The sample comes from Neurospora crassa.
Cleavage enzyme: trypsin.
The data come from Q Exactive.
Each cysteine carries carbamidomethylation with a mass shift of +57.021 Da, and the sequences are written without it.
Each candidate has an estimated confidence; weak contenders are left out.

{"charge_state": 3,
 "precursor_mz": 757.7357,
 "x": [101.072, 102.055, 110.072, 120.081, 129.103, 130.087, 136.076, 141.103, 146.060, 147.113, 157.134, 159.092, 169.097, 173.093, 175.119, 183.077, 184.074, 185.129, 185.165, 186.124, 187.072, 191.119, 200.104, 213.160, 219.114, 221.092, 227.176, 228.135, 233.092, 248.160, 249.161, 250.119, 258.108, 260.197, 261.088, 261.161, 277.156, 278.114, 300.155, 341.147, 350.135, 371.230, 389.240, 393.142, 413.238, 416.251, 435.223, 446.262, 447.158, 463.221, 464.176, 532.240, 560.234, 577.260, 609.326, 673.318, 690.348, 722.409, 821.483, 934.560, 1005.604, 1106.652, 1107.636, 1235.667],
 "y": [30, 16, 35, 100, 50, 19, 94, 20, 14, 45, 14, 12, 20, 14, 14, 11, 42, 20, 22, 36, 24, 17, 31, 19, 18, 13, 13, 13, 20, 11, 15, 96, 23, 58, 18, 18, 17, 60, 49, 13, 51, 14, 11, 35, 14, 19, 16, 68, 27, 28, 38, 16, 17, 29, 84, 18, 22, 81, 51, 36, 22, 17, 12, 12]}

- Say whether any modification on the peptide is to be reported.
  No reportable modification.

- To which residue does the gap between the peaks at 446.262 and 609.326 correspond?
  Between the peaks lies a gap of 163.064, matching tyrosine (Y), for which the residue mass is 163.063.

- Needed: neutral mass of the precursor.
  The expression (m/z − 1.00728) × 3 evaluates to 2270.185 Da.

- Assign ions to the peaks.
  147.11,y1
260.20,y2
389.24,y3
446.26,y4
609.33,y5
722.41,y6
821.48,y7
934.56,y8
1005.60,y9
1106.65,y10
278.11,b2
393.14,b3
464.18,b4
577.26,b5
690.35,b6
129.10,y1-18
130.09,y1-17
371.23,y3-18
261.09,b2-17
447.16,b4-17
560.23,b5-17
673.32,b6-17
250.12,a2
157.13,AL-28 internal
173.09,TA internal
185.13,AL internal
185.17,LV-28 internal
187.07,DA internal
191.12,FA-28 internal
200.10,AQ internal
213.16,LV internal
219.11,FA internal
221.09,YG internal
227.18,LL internal
249.16,LY-28 internal
258.11,QE internal
261.16,LF internal
277.16,LY internal
300.16,DAL internal
350.14,YDA internal
413.24,DALL internal
463.22,YDAL internal
101.07,immonium Q
102.06,immonium E
120.08,immonium F
136.08,immonium Y

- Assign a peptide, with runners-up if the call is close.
  #1 NYDALLFAQETALVLYGELK [firm, 99%]

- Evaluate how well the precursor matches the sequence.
  The calculated value is m/z 757.7351, and the resulting error is +0.8 ppm.

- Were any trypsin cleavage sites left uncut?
  None.

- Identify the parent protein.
  asparagine--tRNA ligase (NCU06457, Q7RYW2), residues 193 to 212.

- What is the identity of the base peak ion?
  The ion immonium F accounts for m/z 120.081: the immonium ion of phenylalanine.